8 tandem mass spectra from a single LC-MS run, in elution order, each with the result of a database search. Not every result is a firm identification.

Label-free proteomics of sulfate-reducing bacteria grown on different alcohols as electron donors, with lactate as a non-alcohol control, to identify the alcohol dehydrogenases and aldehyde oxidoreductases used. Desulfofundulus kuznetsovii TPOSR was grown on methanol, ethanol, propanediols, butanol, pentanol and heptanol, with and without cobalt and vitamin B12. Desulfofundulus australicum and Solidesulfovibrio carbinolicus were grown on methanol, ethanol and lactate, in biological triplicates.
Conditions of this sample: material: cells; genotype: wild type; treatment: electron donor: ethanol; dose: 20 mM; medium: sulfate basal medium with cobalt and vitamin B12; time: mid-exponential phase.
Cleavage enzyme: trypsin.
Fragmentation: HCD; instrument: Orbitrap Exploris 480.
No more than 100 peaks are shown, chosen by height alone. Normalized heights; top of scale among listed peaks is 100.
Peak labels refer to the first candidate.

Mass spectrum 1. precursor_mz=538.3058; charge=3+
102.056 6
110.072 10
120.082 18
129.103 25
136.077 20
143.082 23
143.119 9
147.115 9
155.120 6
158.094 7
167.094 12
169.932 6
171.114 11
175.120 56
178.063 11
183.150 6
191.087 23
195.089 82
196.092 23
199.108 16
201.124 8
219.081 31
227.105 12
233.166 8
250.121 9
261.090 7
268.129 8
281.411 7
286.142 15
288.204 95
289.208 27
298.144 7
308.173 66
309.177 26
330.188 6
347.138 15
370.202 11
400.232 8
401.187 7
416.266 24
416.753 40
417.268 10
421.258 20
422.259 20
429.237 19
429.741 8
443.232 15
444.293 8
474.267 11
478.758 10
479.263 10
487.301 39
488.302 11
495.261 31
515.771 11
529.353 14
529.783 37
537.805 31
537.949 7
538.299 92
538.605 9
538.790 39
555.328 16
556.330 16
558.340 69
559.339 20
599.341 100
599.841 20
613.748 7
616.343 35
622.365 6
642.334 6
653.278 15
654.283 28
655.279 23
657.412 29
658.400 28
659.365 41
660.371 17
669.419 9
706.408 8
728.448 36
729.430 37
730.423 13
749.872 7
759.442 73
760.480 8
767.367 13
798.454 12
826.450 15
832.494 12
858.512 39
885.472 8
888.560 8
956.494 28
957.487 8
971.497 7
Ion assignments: 175.120 y1, 416.266 y4, 487.301 y5, 558.340 y6, 657.412 y7, 728.448 y8, 659.365 b5, 330.188 b5^2, 885.472 b7, 443.232 b7^2, 956.494 b8, 478.758 b8^2, 158.094 y1-NH3, 400.232 b3-NH3, 642.334 b5-NH3, 370.202 b6-NH3^2, 233.166 a2, 298.144 internal PEA, 102.056 imm. E, 120.082 imm. F, 417.268 y4 iso1, 479.263 b8^2 iso1, 488.302 y5 iso1, 559.339 y6 iso1, 660.371 b5 iso1
Peptide candidates:
  FLRQNPEAVAAGLAR [0.99]
Backbone bonds with an ion: 7 of 14; Source protein: Serine--tRNA ligase (serS, A0A4V0YRA5); Residues: 6-20; Neutral mass: 1611.896 Da

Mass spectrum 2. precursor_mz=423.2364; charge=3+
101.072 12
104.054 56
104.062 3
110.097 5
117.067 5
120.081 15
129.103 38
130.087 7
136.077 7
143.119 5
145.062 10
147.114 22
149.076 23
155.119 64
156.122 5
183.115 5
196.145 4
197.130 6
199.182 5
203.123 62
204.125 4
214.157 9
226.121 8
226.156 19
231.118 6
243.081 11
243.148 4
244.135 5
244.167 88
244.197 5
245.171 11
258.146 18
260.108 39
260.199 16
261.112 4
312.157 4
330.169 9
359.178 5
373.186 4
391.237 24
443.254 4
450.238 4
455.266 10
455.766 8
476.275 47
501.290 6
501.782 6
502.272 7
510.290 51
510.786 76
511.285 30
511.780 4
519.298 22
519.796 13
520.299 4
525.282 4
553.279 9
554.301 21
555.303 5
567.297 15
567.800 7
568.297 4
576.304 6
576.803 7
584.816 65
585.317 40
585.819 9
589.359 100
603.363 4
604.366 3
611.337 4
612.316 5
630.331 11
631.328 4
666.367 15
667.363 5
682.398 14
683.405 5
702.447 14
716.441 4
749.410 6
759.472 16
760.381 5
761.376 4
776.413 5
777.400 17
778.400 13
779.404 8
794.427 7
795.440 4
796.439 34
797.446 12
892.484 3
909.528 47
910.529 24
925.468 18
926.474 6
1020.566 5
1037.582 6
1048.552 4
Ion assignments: 147.114 y1, 244.167 y2, 391.237 y3, 554.301 y4, 682.398 y5, 796.439 y6, 909.528 y7, 455.266 y7^2, 1037.582 y8, 519.298 y8^2, 584.816 y9^2, 231.118 b2, 359.178 b3, 129.103 y1-H2O, 130.087 y1-NH3, 226.156 y2-H2O, 1020.566 y8-NH3, 510.786 y8-NH3^2, 576.304 y9-NH3^2, 203.123 a2, 243.148 internal NK, 260.108 internal MQ, 553.279 internal NKYF, 101.072 imm. Q, 104.054 imm. M, 120.081 imm. F, 136.077 imm. Y, 204.125 a2 iso1, 245.171 y2 iso1, 261.112 internal MQ iso1, 455.766 y7^2 iso1, 511.285 y8-NH3^2 iso1, 519.796 y8^2 iso1, 520.299 y8^2 iso2, 555.303 y4 iso1, 576.803 y9-NH3^2 iso1, 585.317 y9^2 iso1, 585.819 y9^2 iso2, 683.405 y5 iso1, 797.446 y6 iso1, 910.529 y7 iso1
Peptide candidates:
  VMQLNKYFPK [0.99]
Backbone bonds with an ion: 9 of 9; Source protein: Heterodisulfide reductase subunit A (C3Y92_17700, A0A4P6I4P8); Residues: 42-51; Neutral mass: 1266.687 Da

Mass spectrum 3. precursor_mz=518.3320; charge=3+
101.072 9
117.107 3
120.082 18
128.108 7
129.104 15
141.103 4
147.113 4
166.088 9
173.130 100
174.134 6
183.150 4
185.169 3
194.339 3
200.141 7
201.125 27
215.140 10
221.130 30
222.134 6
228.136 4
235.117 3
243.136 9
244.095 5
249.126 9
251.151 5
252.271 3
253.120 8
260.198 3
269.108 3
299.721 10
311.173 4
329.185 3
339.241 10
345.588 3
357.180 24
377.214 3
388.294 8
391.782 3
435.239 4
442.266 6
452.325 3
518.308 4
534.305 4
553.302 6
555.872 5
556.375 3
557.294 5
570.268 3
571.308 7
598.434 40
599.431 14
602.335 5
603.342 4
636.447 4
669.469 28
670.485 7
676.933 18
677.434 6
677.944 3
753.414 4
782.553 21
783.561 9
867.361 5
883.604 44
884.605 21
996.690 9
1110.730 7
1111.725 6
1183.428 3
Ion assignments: 147.113 y1, 260.198 y2, 388.294 y3, 598.434 y5, 299.721 y5^2, 669.469 y6, 782.553 y7, 391.782 y7^2, 883.604 y8, 996.690 y9, 1110.730 y10, 555.872 y10^2, 676.933 y12^2, 201.125 b2, 557.294 b5, 129.104 y1-H2O, 753.414 b7-H2O, 173.130 a2, 200.141 internal NI-CO, 215.140 internal IT, 228.136 internal NI, 243.136 internal LE, 244.095 internal EN, 311.173 internal NIT-H2O, 329.185 internal NIT, 339.241 internal PIK, 357.180 internal LEN, 442.266 internal NITL, 452.325 internal PIKL, 174.134 a2 iso1, 556.375 y10^2 iso1, 677.434 y12^2 iso1, 783.561 y7 iso1, 884.605 y8 iso1, 1111.725 y10 iso1
Peptide candidates:
  TVLENITLAPIKLK [0.99]
Backbone bonds with an ion: 10 of 13; Source protein: Glutamine ABC transporter ATP-binding protein (glnQ, A0A4P6HZS7); Residues: 99-112; Neutral mass: 1551.974 Da

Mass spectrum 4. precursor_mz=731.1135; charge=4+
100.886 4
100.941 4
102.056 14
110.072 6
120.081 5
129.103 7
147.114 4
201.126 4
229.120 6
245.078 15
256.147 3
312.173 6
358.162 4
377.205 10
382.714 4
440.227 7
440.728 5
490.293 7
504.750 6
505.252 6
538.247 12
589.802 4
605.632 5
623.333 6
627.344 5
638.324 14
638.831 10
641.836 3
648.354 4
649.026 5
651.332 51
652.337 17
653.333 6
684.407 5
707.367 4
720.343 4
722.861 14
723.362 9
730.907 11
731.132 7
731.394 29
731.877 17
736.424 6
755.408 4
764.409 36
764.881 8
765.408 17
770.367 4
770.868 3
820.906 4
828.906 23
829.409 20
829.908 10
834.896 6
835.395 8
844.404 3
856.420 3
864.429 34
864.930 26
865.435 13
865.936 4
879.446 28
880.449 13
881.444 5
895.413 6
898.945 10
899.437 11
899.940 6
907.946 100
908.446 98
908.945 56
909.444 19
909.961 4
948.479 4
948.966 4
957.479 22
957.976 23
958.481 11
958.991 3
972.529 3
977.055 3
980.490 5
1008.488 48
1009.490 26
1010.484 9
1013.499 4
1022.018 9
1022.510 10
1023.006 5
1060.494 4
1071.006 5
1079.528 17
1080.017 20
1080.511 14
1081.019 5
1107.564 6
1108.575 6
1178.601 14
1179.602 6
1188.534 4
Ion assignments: 147.114 y1, 377.205 y3, 490.293 y4, 627.344 y5, 755.408 y6, 641.836 y10^2, 707.367 y11^2, 828.906 y13^2, 864.429 y14^2, 907.946 y15^2, 605.632 y15^3, 957.479 y16^2, 1022.018 y17^2, 1079.528 y18^2, 538.247 b4, 651.332 b5, 764.409 b6, 382.714 b6^2, 879.446 b7, 440.227 b7^2, 1008.488 b8, 504.750 b8^2, 1107.564 b9, 129.103 y1-H2O, 898.945 y15-H2O^2, 948.479 y16-H2O^2, 948.966 y16-NH3^2, 1013.499 y17-NH3^2, 1071.006 y18-NH3^2, 358.162 b3-NH3, 736.424 a6, 980.490 a8, 201.126 internal ID-CO, 229.120 internal ID, 245.078 internal DE, 102.056 imm. E, 110.072 imm. H, 440.728 b7^2 iso1, 505.252 b8^2 iso1, 652.337 b5 iso1, 765.408 b6 iso1, 829.409 y13^2 iso1, 829.908 y13^2 iso2, 864.930 y14^2 iso1, 865.435 y14^2 iso2, 865.936 y14^2 iso3, 880.449 b7 iso1, 908.446 y15^2 iso1, 908.945 y15^2 iso2, 909.444 y15^2 iso3, 957.976 y16^2 iso1, 958.481 y16^2 iso2, 958.991 y16^2 iso3, 1009.490 b8 iso1, 1108.575 b9 iso1
Peptide candidates:
  MRSYLIDEVSAENMERIEQHLTEK [0.99]
Backbone bonds with an ion: 15 of 23; Source protein: Uncharacterized protein (C3Y92_13370, A0A4P6HS40); Residues: 1-24; Neutral mass: 2920.425 Da

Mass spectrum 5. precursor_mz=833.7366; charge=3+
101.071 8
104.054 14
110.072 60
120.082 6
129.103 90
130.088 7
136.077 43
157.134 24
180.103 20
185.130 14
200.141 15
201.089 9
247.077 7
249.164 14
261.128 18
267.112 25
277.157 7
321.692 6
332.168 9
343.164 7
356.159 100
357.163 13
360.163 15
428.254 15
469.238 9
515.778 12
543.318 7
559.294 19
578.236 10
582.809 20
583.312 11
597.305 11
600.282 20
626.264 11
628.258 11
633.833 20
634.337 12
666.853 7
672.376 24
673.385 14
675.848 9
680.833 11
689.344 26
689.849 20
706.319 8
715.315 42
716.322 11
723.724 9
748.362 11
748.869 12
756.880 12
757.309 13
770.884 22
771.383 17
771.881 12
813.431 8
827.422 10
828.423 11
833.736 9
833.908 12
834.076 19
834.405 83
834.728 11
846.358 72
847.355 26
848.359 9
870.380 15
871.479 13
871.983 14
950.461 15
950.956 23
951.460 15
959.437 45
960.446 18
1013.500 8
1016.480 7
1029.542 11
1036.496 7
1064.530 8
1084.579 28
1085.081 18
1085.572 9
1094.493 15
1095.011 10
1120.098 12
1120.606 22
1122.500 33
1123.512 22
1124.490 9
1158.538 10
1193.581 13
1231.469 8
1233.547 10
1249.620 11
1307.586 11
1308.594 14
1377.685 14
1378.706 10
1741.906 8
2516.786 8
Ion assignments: 356.159 y3, 469.238 y4, 600.282 y5, 715.315 y6, 846.358 y7, 959.437 y8, 1122.500 y9, 1307.586 y11, 185.130 b2, 428.254 b4, 559.294 b5, 672.376 b6, 1029.542 b9, 1249.620 b11, 1377.685 b12, 689.344 b12^2, 770.884 b13^2, 827.422 b14^2, 950.461 b16^2, 201.089 y2-H2O, 1233.547 y10-NH3, 680.833 b12-NH3^2, 157.134 a2, 833.736 precursor^3, 200.141 internal AK, 247.077 internal DM, 267.112 internal HE, 277.157 internal YL, 360.163 internal DML, 101.071 imm. Q, 104.054 imm. M, 110.072 imm. H, 136.077 imm. Y, 357.163 y3 iso1, 673.385 b6 iso1, 689.849 b12^2 iso1, 716.322 y6 iso1, 771.383 b13^2 iso1, 771.881 b13^2 iso2, 834.076 precursor^3 iso1, 847.355 y7 iso1, 848.359 y7 iso2, 950.956 b16^2 iso1, 951.460 b16^2 iso2, 960.446 y8 iso1, 1123.512 y9 iso1, 1308.594 y11 iso1
Peptide candidates:
  LAKDMLKNDYGQYLMDMIHEA [0.99]
Backbone bonds with an ion: 14 of 20; Source protein: Glucose-1-phosphate thymidylyltransferase (rfbA, A0A4P6HIC6); Residues: 269-289; Neutral mass: 2498.188 Da

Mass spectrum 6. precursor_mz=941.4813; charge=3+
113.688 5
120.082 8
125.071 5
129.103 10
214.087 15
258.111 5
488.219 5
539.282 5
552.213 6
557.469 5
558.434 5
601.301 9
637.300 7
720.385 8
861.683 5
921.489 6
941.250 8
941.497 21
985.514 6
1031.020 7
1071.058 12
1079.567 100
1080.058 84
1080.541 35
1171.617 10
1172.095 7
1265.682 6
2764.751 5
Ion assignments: 539.282 y5, 1031.020 y18^2, 1171.617 y21^2, 552.213 b5, 129.103 y1-H2O, 601.301 b6-CH4SO, 258.111 internal GEA, 120.082 imm. F
Peptide candidates:
  FM[Oxidation]GEALPPVSAFMTQDRYLLGTFSK [0.60]
Neutral mass: 2821.422 Da

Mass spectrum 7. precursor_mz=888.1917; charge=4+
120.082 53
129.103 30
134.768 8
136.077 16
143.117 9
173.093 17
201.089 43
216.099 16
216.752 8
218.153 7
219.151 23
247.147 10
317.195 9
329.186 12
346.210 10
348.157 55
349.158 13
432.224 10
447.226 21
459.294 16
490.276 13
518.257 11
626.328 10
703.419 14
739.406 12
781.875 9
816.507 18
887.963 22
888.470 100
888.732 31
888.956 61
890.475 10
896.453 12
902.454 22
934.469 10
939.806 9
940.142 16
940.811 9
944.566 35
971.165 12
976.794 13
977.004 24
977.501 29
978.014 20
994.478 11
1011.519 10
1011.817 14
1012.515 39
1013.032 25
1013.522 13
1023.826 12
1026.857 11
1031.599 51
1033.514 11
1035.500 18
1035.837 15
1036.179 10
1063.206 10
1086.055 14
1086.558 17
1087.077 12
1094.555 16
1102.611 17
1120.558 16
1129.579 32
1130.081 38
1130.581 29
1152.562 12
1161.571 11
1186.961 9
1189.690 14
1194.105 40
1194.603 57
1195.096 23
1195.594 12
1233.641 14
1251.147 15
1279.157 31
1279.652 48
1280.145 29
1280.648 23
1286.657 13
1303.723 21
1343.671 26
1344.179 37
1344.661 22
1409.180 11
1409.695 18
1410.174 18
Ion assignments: 317.195 y3, 432.224 y4, 1152.562 y10, 977.004 y18^2, 1012.515 y19^2, 1086.055 y20^2, 1129.579 y21^2, 1194.105 y22^2, 1279.157 y24^2, 1343.671 y25^2, 1409.180 y26^2, 939.806 y26^3, 201.089 b2, 348.157 b3, 447.226 b4, 518.257 b5, 1120.558 y21-H2O^2, 173.093 a2, 216.099 internal SQ, 219.151 internal FV-CO, 247.147 internal FV, 120.082 imm. F, 136.077 imm. Y, 349.158 b3 iso1, 940.142 y26^3 iso1, 977.501 y18^2 iso1, 1086.558 y20^2 iso1, 1130.081 y21^2 iso1, 1130.581 y21^2 iso2, 1194.603 y22^2 iso1, 1195.096 y22^2 iso2, 1195.594 y22^2 iso3, 1279.652 y24^2 iso1, 1280.145 y24^2 iso2, 1280.648 y24^2 iso3, 1344.179 y25^2 iso1
Peptide candidates:
  AEFVASQMEGIESFASSADAKLKDYELSLDAAR [0.90]
Backbone bonds with an ion: 15 of 32; Source protein: ATP synthase subunit b (atpF, A0A4P6HQP9); Residues: 38-70; Neutral mass: 3548.738 Da
Likely interfering peptide: DAKPDVLYMSLQNSASGALMLIQAK (3+), giving 218.153 y2, 346.210 y3, 459.294 y4, 703.419 y6, 739.406 b7, 816.507 y7, 944.566 y9, 1031.599 y10, 1033.514 b9

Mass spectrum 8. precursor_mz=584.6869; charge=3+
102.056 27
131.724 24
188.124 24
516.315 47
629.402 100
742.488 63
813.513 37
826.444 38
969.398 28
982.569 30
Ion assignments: 516.315 y4, 629.402 y5, 742.488 y6, 813.513 y7, 826.444 b8, 102.056 imm. E
Peptide candidates:
  GLADRLAEIAIIIEVR [0.90]
Backbone bonds with an ion: 5 of 15; Source protein: Large ribosomal subunit protein bL9 (rplI, A0A4P6HLC9); Residues: 67-82; Neutral mass: 1751.039 Da